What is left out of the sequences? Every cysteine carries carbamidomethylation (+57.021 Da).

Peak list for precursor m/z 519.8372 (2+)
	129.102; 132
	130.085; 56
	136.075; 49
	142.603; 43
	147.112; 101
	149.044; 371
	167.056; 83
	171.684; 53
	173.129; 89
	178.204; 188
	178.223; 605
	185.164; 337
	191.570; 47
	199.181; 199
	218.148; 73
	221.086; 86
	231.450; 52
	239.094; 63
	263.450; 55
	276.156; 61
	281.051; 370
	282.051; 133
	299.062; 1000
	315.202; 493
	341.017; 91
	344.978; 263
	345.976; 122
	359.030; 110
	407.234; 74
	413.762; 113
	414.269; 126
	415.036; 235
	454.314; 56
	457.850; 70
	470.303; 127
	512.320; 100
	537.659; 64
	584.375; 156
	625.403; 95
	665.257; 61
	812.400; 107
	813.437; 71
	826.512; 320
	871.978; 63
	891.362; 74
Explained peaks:
147.112 → y1
218.148 → y2
315.202 → y3
414.269 → y4
584.375 → y6
826.512 → y7
413.762 → y7(2+)
470.303 → y8(2+)
625.403 → b5
129.102 → y1-H2O
130.085 → y1-NH3
185.164 → a2
512.320 → K(gg)AVV internal
Peptide matches:
1. VIK(gg)AVVPAK (99%)
Calculated mass: 1037.6597 Da
Precursor error: +0.1 ppm
Intensity explained: 31%
Bond coverage: 7 of 8
Taxon: Homo sapiens

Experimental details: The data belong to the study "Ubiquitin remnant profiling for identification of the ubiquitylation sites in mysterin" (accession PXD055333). The specimen is from Homo sapiens. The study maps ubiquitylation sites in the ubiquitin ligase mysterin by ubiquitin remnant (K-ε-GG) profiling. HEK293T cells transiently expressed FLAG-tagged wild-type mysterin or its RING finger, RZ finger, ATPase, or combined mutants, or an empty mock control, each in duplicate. Conditions of this sample: strain: HEK293T; material: cells; genotype: mysterin RING finger mutant (H4014N) overexpression; extract: K-ε-GG ubiquitin remnant peptide enrichment. The proteins had been digested by trypsin. For these measurements the instrument was Orbitrap Fusion Lumos and fragmentation was done by HCD.